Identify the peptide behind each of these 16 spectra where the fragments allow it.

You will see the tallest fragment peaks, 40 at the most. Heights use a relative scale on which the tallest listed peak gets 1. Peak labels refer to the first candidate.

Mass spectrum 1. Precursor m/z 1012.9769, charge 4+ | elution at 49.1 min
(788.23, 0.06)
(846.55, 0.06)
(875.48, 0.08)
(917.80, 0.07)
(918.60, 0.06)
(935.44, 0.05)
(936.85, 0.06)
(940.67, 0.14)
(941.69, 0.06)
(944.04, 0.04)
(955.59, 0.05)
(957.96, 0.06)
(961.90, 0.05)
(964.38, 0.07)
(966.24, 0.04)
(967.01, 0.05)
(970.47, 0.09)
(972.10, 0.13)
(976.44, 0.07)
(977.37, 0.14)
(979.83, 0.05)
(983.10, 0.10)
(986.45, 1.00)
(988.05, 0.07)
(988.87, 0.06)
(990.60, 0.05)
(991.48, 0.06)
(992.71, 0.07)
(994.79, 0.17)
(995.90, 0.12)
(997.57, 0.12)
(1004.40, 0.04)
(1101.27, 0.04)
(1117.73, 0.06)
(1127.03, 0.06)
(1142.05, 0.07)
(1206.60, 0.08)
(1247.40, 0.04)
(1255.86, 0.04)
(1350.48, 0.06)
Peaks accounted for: b17++ = 970.47
Proposed peptides:
- YYYGIEVC[Carbamidomethyl]QSM[Oxidation]GADNATFLKNEQATFQEC[Propionamide]ARLLK [25%]
- something unlisted [75%]

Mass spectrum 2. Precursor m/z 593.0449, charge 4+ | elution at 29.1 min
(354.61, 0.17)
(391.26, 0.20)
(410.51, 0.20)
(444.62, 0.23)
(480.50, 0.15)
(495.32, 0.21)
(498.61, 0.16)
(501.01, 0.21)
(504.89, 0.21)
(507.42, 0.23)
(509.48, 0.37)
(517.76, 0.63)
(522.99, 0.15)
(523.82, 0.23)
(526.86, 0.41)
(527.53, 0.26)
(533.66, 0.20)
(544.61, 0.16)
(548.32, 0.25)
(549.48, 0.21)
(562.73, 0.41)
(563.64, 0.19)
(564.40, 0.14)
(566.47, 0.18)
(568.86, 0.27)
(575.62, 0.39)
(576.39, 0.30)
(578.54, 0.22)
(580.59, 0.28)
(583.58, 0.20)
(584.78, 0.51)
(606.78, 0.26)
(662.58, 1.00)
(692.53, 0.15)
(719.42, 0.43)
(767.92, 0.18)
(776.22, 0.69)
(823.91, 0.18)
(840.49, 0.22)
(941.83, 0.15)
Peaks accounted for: no ion series assigned
Proposed peptides: unknown

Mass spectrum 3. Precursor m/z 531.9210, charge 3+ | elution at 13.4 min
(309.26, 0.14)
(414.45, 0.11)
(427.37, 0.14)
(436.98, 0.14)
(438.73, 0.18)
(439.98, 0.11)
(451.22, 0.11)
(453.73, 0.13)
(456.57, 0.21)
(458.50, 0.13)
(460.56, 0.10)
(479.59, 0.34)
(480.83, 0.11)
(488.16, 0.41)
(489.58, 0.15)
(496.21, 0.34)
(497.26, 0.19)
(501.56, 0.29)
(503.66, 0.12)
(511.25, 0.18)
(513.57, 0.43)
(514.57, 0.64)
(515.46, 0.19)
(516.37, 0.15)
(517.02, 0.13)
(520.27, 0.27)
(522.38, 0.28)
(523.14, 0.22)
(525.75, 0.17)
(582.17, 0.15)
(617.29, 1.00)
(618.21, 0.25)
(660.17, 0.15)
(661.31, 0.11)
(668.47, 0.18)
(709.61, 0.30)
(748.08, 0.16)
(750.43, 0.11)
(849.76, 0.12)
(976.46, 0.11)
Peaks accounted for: y4+ = 520.27, y5+ +P = 617.29, y5++ = 309.26, y12++ = 748.08, b8++ = 489.58, y5+ iso1 = 618.21
Proposed peptides:
- VGTRC[Carbamidomethyl]C[Propionamide]TKPESER [50%]
- something unlisted [50%]

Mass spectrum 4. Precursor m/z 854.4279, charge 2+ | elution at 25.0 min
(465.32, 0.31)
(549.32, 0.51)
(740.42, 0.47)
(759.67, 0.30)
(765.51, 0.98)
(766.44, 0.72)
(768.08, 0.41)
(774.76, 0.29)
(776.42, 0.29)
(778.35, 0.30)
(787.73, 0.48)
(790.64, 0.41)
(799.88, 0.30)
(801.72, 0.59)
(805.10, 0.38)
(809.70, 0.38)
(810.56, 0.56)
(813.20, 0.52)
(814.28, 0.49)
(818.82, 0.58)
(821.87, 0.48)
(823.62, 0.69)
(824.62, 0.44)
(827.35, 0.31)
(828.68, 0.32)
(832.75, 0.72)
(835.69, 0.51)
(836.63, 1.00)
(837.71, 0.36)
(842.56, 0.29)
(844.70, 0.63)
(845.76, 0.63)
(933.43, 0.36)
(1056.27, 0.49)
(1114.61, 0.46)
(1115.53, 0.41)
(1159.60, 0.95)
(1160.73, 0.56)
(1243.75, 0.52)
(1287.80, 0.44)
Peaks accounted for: y4+ = 549.32, y9+ = 1114.61, y10+ +E = 1243.75, b4+ = 465.32, b8+ = 933.43, b10+ +LI = 1159.60, b11+ +K = 1287.80, y9+ iso1 = 1115.53, b10+ iso1 = 1160.73
Proposed peptides:
- HLVDEPQNLIKQNC[Carbamidomethyl] [85%]
- something unlisted [15%]

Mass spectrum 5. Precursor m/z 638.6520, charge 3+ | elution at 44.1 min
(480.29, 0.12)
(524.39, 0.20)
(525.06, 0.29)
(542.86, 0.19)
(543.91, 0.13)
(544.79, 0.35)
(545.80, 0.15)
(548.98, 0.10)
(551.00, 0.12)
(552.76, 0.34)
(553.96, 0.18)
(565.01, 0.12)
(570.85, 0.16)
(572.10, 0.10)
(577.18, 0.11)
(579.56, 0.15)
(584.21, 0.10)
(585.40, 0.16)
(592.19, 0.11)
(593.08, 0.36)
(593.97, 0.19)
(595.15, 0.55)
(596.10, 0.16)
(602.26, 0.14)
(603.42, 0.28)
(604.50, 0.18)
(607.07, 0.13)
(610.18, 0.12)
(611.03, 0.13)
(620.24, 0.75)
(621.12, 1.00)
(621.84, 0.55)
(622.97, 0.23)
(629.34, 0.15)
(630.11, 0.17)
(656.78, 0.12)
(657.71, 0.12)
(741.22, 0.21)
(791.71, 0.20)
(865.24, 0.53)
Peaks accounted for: y4+ = 480.29, y5+ +D = 595.15, y13++ = 741.22, y14++ +T = 791.71, y15++ +F = 865.24, y5+ iso1 = 596.10
Proposed peptides:
- NAFTPKTVSEMIDAFSR [55%]
- NAFTPKTVAEM[Oxidation]IDAFSR [5%]
- something unlisted [40%]

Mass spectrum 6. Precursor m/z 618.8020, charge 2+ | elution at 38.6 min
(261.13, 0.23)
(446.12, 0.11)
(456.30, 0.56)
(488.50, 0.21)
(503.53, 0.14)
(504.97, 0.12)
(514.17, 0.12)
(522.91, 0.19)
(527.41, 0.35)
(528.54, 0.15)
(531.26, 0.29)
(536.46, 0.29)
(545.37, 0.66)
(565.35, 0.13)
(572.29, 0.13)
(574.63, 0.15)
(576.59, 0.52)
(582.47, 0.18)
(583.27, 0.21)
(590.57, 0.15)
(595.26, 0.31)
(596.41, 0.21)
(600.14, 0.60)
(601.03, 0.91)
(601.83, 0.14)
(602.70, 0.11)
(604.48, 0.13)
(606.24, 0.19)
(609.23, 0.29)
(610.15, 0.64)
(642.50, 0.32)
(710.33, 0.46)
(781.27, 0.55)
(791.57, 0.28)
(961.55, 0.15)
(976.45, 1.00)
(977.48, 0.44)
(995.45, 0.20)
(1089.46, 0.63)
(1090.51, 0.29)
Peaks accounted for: no ion series assigned
Proposed peptides: unknown

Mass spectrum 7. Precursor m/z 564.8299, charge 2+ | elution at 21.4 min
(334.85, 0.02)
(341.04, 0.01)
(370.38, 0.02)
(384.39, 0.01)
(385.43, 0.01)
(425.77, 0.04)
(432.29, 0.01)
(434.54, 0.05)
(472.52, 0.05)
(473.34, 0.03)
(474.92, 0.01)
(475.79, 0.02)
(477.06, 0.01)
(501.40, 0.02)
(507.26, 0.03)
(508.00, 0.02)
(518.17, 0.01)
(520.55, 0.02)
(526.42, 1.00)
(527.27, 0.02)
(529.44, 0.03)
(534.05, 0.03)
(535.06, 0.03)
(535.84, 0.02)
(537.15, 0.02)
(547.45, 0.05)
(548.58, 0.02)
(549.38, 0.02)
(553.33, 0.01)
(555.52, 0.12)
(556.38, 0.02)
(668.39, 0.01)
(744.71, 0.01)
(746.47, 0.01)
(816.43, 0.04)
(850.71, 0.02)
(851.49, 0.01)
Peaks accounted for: no ion series assigned
Proposed peptides: none found

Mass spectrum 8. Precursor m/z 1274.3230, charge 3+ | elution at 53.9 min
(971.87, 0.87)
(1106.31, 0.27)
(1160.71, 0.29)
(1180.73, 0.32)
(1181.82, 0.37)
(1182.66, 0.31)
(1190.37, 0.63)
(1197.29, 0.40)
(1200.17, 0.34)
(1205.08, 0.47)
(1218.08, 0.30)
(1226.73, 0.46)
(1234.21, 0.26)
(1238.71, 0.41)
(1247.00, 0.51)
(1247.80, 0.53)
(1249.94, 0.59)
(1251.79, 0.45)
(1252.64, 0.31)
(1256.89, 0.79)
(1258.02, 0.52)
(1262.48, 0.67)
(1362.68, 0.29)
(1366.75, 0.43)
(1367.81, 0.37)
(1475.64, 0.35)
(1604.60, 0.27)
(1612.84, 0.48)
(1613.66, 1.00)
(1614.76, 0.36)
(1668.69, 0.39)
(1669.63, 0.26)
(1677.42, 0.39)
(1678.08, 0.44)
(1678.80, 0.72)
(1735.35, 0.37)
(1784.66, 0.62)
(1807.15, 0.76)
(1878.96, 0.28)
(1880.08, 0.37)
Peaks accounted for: y17++ = 971.87, y21++ = 1197.29, y22++ +T = 1247.80, b17+ = 1878.96, b17+ iso1 = 1880.08
Proposed peptides:
- AHGNETYVLLNNTSHNIPLGWFNVKDLNVQNLGK as its M+1 isotope [10%]
- AHGNETYVLLNNTSHNIPLGWFNVKDLNVQN[Deamidated]LGK [5%]
- AHGNETYVLLNNTSHNIPLGWFNVKDLN[Deamidated]VQNLGK [5%]
- AHGNETYVLLNNTSHNIPLGWFN[Deamidated]VKDLNVQNLGK [5%]
- something unlisted [75%]

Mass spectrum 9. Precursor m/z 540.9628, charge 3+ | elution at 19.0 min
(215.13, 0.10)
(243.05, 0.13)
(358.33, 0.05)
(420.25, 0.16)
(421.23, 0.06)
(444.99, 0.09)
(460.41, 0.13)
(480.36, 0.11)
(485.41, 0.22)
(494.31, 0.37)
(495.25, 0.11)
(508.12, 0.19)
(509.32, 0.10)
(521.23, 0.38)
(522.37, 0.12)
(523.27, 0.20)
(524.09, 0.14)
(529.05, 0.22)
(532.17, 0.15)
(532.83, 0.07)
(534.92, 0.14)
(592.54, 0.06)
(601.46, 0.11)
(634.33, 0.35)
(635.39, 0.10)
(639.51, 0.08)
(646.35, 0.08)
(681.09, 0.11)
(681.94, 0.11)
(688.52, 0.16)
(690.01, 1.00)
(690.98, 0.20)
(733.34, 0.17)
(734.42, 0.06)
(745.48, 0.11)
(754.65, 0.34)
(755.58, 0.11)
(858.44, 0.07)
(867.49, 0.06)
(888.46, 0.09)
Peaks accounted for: y4+ = 420.25, y11++ = 639.51, y12++ +T = 690.01, y13++ +E = 754.65, b2+ +IE = 243.05, b10++ = 601.46, b12++ +SS = 688.52, y12-H2O++ = 681.09, b10-H2O++ = 592.54, a2+ = 215.13, y4+ iso1 = 421.23
Proposed peptides:
- IETM[Oxidation]RE[Methyl]KVLASSAR [45%]
- IETM[Oxidation]R[Methyl]EKVLASSAR [30%]
- IETM[Oxidation]REK[Methyl]VLASSAR [15%]
Localization is not certain.

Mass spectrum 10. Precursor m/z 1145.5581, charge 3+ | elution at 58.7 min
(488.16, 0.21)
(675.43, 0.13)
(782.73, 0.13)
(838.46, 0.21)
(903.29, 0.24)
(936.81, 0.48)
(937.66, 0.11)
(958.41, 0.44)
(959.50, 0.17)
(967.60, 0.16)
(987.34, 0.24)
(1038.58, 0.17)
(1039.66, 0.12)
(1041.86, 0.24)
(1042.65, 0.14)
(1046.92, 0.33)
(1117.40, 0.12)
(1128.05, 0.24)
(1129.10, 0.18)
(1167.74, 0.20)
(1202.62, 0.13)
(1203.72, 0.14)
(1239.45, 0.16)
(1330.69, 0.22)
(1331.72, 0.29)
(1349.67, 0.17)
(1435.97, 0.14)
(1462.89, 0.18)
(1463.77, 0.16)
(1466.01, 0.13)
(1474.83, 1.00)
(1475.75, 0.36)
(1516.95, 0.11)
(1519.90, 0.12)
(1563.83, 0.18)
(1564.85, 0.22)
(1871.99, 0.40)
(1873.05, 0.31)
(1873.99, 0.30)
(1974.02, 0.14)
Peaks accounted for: y7+ = 838.46, y8+ +E = 967.60, y9+ +A = 1038.58, y10+ +E = 1167.74, y11+ +Y = 1330.69, y13+ +SV = 1516.95, y16+ +PEE = 1871.99, y16++ = 936.81, y17++ +T = 987.34, y19++ +FL = 1117.40, y21++ +PF = 1239.45, b4+ = 488.16, b9+ = 958.41, b11+ +PF = 1202.62, b12+ +F = 1349.67, b12++ = 675.43, b13+ +L = 1462.89, b14+ +T = 1563.83, b14++ = 782.73, b12-H2O+ = 1331.72, b9+ iso1 = 959.50, y9+ iso1 = 1039.66, b13+ iso1 = 1463.77, y16+ iso1 = 1873.05
Proposed peptides:
- RSEN[Deamidated]GVISNPFFLTPEESVYEAEALMGKYR [65%]
- RSENGVISN[Deamidated]PFFLTPEESVYEAEALMGKYR [20%]
- something unlisted [15%]
Localization is not certain.

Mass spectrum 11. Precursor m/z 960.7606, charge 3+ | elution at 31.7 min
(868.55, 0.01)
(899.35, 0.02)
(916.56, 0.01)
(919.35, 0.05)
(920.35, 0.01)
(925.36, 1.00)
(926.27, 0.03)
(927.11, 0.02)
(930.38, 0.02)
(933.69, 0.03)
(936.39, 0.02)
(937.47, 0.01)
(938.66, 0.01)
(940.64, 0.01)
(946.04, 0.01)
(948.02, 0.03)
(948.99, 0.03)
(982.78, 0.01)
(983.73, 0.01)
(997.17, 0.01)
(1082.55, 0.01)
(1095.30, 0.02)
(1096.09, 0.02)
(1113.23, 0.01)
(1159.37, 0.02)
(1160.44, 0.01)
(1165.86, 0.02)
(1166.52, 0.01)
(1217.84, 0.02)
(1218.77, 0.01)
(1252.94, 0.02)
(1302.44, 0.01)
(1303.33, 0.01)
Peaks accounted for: no ion series assigned
Proposed peptides: no confident match

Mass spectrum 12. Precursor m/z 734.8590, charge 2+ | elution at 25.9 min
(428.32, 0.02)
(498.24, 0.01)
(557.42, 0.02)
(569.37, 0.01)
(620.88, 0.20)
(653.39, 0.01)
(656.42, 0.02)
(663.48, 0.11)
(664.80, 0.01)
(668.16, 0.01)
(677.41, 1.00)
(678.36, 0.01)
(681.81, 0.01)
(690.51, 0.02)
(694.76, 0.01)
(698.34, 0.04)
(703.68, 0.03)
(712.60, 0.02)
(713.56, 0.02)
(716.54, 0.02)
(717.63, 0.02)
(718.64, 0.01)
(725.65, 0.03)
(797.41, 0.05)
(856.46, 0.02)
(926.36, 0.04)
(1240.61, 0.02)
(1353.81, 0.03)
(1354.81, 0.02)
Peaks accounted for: b4+ = 498.24, b6+ +AE = 698.34, b7+ +V = 797.41, b8+ +E = 926.36, b11+ +KDA = 1240.61, b11++ = 620.88, b12+ +I = 1353.81, b12++ = 677.41, b12+ iso1 = 1354.81
Proposed peptides:
- SHC[Carbamidomethyl]IAEVEKDAIP [99%]

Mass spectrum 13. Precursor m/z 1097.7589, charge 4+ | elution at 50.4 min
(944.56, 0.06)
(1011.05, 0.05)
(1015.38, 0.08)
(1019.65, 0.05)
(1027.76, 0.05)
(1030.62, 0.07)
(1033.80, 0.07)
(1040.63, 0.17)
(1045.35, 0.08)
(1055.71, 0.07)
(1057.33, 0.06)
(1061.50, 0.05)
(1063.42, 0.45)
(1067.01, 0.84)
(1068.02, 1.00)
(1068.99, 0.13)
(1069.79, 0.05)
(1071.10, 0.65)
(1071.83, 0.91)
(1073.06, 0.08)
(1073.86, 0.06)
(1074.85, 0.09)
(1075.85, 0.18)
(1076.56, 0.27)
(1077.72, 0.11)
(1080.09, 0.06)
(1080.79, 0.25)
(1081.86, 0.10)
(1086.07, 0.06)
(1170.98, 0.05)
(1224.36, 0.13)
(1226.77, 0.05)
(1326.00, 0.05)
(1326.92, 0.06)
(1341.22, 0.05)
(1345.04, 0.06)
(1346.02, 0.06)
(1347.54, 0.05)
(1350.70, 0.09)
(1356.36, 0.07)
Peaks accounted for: no ion series assigned
Proposed peptides: unassigned

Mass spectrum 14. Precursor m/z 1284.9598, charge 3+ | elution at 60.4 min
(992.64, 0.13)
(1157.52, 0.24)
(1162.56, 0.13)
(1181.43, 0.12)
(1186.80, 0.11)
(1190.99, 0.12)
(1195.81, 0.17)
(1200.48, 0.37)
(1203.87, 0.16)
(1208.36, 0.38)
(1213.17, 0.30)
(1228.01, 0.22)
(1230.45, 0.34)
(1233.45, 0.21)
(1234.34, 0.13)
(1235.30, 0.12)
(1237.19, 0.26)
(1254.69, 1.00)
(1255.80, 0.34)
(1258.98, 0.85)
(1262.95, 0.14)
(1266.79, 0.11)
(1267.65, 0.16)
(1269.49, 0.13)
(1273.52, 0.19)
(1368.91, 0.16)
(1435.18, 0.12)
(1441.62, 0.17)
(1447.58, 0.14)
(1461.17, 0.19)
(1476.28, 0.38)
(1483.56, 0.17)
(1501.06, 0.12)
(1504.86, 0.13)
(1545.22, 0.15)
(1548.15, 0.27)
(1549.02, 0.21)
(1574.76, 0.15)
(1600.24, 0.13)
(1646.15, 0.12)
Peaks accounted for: b11+ = 1195.81, b22++ = 1228.01, b29++ = 1646.15, a12+ = 1254.69
Proposed peptides:
- VSYVASKPVTYSC[Carbamidomethyl]DDDNVLKVIHDVLDTRWDN[Deamidated]K [20%]
- VSYVASKPVTYSC[Carbamidomethyl]DDDN[Deamidated]VLKVIHDVLDTRWDNK [15%]
- VSYVASKPVTYSC[Carbamidomethyl]DDDNVLKVIHDVLDTRWDNK as its M+1 isotope [5%]
- QLSQSHLDSGFIFFFIVYVLC[Carbamidomethyl]ISC[Carbamidomethyl]FNSDKHDK as its M+1 isotope [5%]
- something unlisted [55%]

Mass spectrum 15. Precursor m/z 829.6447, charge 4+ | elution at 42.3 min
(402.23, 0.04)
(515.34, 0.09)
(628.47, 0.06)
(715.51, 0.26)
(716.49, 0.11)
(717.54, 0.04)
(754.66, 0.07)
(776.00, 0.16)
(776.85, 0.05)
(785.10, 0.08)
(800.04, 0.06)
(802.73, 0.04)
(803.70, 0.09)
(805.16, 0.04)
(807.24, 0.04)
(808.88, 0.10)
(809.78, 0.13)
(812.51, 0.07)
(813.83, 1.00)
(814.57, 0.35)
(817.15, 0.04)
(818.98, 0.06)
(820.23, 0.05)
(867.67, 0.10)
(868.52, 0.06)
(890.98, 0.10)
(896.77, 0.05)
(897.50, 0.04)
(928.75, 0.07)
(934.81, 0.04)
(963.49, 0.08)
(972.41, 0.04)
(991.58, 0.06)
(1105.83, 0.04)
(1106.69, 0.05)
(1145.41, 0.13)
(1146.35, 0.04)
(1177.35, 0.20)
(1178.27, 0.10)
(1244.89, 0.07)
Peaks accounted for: y3+ +LNR = 402.23, y4+ +I = 515.34, y5+ +L = 628.47, y6+ +S = 715.51, y8+ +YL = 991.58, y9+ +D = 1106.69, y19++ = 1177.35, b8+ = 963.49, b19+++ = 776.00, y6+ iso1 = 716.49
Proposed peptides:
- VGTRC[Carbamidomethyl]C[Carbamidomethyl]TKPESE[Methyl]RM[Oxidation]PC[Carbamidomethyl]TEDYLSLILNR [10%]
- VGTRC[Carbamidomethyl]C[Carbamidomethyl]TKPESERM[Oxidation]PC[Carbamidomethyl]TE[Methyl]DYLSLILNR [10%]
- VGTRC[Carbamidomethyl]C[Carbamidomethyl]TKPE[Methyl]SERM[Oxidation]PC[Carbamidomethyl]TEDYLSLILNR [10%]
- VGTRC[Carbamidomethyl]C[Carbamidomethyl]TKPESER[Methyl]M[Oxidation]PC[Carbamidomethyl]TEDYLSLILNR [5%]
- something unlisted [65%]
Localization is not certain.

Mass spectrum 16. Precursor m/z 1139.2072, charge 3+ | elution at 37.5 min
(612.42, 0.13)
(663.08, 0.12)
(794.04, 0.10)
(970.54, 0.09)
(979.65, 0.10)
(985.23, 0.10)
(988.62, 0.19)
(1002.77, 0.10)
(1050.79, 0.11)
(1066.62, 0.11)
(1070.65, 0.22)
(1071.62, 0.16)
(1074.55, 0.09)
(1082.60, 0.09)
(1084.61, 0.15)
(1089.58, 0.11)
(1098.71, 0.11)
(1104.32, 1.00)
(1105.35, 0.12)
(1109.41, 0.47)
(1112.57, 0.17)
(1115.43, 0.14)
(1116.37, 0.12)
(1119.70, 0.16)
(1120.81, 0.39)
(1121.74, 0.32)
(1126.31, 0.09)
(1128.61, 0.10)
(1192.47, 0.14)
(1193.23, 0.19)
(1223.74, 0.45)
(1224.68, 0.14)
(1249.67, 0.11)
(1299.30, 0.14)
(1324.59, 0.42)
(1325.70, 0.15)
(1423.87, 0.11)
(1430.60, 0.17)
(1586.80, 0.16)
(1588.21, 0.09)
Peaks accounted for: y11+ = 1223.74, y11++ = 612.42, y12+ +T = 1324.59, y12++ = 663.08, y13+ +V = 1423.87, y14+ +Y = 1586.80, y14++ = 794.04, y20++ = 1128.61, y21++ +K = 1192.47, y25++ = 1430.60, y20-H2O++ = 1119.70, y11+ iso1 = 1224.68, y12+ iso1 = 1325.70
Proposed peptides:
- DYNYTYVIKNGN[Deamidated]GYYYVTPNSDTAKYSLK [55%]
- DYNYTYVIKN[Deamidated]GNGYYYVTPNSDTAKYSLK [30%]
- something unlisted [15%]
Localization is not certain.

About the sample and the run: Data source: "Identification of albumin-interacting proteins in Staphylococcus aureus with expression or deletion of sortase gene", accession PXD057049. The sample was taken from Staphylococcus aureus. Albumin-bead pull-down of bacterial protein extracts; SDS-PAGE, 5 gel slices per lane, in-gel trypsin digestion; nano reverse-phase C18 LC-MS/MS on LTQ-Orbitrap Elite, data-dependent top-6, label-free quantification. Experimental condition: genotype: wild type; treatment: albumin bait; extract: albumin pull-down. Enzymatic digestion was performed using trypsin. Fragmentation by CID; spectra measured on LTQ Orbitrap Elite. Fragments were measured at unit resolution, so match them within 0.5 m/z.